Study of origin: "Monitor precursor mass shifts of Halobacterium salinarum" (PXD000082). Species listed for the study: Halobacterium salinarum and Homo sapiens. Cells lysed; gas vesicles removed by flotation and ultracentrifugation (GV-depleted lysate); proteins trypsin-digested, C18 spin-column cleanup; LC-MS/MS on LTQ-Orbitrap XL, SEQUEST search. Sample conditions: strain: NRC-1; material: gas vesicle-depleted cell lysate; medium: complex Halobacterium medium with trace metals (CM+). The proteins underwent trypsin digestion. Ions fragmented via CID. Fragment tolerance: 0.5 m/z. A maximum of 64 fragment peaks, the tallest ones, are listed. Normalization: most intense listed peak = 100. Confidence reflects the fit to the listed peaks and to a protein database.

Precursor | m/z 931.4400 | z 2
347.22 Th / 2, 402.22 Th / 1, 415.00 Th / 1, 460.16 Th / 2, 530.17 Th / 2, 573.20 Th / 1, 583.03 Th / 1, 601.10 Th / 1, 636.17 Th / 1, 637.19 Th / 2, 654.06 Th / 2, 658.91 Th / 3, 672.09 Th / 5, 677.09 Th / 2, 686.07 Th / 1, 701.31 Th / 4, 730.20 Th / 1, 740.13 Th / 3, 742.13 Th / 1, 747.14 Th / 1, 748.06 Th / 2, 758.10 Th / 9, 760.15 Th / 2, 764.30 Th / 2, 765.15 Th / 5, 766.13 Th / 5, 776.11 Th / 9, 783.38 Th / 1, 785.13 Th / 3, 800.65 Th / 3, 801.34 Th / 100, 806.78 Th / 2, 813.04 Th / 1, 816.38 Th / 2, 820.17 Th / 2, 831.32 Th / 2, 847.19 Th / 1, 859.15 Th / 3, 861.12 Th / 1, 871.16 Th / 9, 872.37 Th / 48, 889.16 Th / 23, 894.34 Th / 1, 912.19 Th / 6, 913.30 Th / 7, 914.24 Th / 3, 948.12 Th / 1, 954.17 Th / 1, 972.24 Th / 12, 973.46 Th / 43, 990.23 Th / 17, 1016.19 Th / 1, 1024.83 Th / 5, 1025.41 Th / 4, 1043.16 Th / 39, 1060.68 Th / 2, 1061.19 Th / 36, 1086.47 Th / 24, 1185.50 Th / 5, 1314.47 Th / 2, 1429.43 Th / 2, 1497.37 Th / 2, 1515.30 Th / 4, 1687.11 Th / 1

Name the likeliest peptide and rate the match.
EAMTDEVITAPEDITAR
Confidence: 90%

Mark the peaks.
801.34 = y7, 872.37 = y8, 973.46 = y9, 1043.16 = b10-H2O, 1061.19 = b10, 1086.47 = y10, 889.16 = b8, 990.23 = b9, 972.24 = b9-H2O, 871.16 = b8-H2O, 776.11 = b7, 758.10 = b7-H2O, 1185.50 = y11, 1515.30 = b14, 658.91 = b6-H2O, 831.32 = y15++, 347.22 = y3, 1497.37 = b14-H2O, 1314.47 = y12

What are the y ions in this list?
y3, y7, y8, y9, y10, y11, y12 and y15.